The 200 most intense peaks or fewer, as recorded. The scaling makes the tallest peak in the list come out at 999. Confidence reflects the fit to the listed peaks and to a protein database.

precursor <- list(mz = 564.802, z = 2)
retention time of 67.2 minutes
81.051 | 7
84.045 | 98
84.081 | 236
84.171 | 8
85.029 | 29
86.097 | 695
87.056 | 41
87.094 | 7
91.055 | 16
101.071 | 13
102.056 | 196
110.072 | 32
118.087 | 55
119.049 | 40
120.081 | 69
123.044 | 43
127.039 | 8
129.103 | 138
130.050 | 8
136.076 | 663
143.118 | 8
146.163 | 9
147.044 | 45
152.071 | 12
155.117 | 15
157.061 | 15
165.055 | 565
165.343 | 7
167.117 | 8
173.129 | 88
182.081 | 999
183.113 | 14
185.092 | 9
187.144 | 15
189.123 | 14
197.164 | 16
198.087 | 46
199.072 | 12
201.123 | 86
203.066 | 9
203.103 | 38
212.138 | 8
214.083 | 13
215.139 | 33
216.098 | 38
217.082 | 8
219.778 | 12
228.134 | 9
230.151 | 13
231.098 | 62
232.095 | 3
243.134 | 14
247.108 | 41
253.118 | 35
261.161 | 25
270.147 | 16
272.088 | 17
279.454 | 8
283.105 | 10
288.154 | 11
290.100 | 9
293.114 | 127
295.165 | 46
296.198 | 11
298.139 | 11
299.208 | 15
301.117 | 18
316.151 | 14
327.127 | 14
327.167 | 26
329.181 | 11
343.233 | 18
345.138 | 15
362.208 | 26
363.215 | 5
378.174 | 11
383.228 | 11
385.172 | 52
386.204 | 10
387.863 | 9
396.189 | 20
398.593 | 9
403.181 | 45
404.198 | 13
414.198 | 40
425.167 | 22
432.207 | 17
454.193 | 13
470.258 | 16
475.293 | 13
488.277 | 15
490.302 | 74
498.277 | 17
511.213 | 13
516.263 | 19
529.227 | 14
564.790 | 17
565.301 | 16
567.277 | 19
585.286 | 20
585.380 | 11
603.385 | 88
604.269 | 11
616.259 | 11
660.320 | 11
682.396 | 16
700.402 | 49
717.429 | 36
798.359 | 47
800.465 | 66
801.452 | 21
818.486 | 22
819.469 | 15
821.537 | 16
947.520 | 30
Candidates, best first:
1. KTLFLNTEY (0.99)
PTMs: none
Molecular formula: C53H81N11O16
Intensity explained: 64%
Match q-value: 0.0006
From protein: Transmembrane protein 234 (TMEM234, Q8WY98)
Location: 49-57
Order not shown by the fragments: K1-T2
Peak identities:
imm(E-H2O): 84.045
imm(K-NH3): 84.081
imm(L/I): 86.097
imm(N): 87.056
imm(E): 102.056
imm(F): 120.081
imm(Y): 136.076
y1: 182.081
internal-TL-CO: 187.144
internal-NT-H2O: 198.087
internal-TE-CO: 203.103
b2-H2O: 212.138
internal-TL: 215.139
internal-NT: 216.098
internal-LN: 228.134
b2: 230.151
internal-TE: 231.098
internal-LF: 261.161
y2-H2O: 293.114
internal-NTE-H2O: 327.127
internal-LNT: 329.181
b3: 343.233
internal-NTE: 345.138
internal-TLF: 362.208
internal-TLF isotope: 363.215
internal-TLFL: 475.293
b4: 490.302
b5-H2O: 585.380
b5: 603.385
b6-NH3: 700.402
b6: 717.429
b7-H2O: 800.465
b7-NH3: 801.452
b7: 818.486
b8: 947.520

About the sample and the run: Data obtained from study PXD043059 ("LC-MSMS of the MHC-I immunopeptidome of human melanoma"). Source species: Homo sapiens. The peptides were analyzed without enzymatic digestion. What were the spectra measured on? orbitrap.